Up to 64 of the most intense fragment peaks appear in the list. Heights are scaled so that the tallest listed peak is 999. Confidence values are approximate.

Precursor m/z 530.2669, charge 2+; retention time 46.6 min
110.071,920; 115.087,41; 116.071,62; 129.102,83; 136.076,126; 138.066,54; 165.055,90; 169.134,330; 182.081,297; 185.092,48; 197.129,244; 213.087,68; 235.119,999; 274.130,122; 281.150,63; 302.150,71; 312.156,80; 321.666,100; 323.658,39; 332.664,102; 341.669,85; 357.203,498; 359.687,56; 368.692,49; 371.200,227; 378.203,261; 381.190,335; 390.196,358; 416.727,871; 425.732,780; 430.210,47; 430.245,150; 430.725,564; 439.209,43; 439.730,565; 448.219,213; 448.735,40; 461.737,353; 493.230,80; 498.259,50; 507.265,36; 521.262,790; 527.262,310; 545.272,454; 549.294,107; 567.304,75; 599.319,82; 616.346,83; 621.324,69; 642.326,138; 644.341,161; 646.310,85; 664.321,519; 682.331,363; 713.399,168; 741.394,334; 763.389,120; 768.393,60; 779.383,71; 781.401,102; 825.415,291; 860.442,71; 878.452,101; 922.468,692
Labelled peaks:
110.07 → Imm-H
136.08 → Imm-Y
169.13 → internal PV-CO
182.08 → y1
185.09 → internal DP-CO
197.13 → internal PV
213.09 → internal DP
235.12 → b2
274.13 → b3-H2O
281.15 → y2
302.15 → internal PGF
312.16 → internal DPV
332.66 → b6-H2O++
341.67 → b6++
378.20 → y3
381.19 → b7-H2O++
390.20 → b7++
430.25 → internal PGFK
430.73 → b8-H2O++
439.21 → b4
439.73 → b8++
448.22 → internal GFKD
461.74 → y8++
493.23 → y4
521.26 → parent-H2O++
545.27 → internal PGFKD
549.29 → b5-H2O
567.30 → b5
621.32 → y5
642.33 → internal PGFKDP
664.32 → b6-H2O
682.33 → b6
768.39 → y6
779.38 → b7
825.42 → y7
860.44 → b8-H2O
878.45 → b8
922.47 → y8
Sequence: HPGFKDPVY (0.99)
Elemental formula: C51H70N12O13 | Mass error: +0.7 ppm | Explained intensity: 69% | Bonds covered: 8 of 8 | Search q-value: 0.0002 | From protein: Phenylalanine-4-hydroxylase (PAH, P00439) | Neutral mass: 1058.519 Da

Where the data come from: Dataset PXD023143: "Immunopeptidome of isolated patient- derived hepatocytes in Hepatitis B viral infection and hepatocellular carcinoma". The sample under study is from Homo sapiens. The sample: extract: HLA-I bound peptides (immunoprecipitation). No protease step here; the peptides were measured undigested. Instrument = Orbitrap Fusion Lumos; fragmentation = HCD.